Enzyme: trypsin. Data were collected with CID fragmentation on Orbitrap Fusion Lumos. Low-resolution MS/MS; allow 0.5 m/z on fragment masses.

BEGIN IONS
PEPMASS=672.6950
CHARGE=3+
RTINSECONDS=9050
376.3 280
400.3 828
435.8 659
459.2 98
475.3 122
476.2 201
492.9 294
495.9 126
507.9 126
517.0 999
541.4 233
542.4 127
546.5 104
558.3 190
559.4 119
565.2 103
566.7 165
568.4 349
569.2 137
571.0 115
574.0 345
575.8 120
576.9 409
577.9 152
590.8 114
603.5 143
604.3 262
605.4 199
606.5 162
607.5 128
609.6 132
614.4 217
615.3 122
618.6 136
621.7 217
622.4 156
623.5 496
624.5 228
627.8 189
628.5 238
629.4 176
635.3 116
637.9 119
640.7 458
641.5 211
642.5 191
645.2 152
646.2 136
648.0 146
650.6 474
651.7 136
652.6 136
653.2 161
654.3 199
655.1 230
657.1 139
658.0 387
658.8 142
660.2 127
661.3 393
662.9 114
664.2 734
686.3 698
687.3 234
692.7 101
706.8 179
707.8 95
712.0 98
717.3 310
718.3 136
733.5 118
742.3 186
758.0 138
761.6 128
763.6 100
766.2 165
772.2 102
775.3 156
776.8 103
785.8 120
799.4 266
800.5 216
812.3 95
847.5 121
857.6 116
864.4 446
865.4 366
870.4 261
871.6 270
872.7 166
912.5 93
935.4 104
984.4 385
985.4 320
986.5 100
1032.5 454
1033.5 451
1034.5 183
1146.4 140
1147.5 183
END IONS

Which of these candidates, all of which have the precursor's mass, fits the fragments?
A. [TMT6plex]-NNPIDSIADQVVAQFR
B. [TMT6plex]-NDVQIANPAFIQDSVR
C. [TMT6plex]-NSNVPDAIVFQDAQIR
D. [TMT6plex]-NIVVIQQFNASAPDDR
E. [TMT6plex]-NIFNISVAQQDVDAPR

The answer is B. The matched b and y ions number 6 for A, 16 for B, 2 for C, 3 for D and 5 for E.

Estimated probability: 0.99
Assigned peaks: y4 (476.2), y5 (604.3), y6 (717.3), y7 (864.4), y8 (935.4), y9 (1032.5), y9(2+) (517.0), y10(2+) (574.0), b3 (558.3), b4 (686.3), b5 (799.4), b6 (870.4), b7 (984.4), b8(2+) (541.4), b9(2+) (576.9), b10(2+) (650.6), b11(2+) (706.8), b4+i (687.3), y6+i (718.3)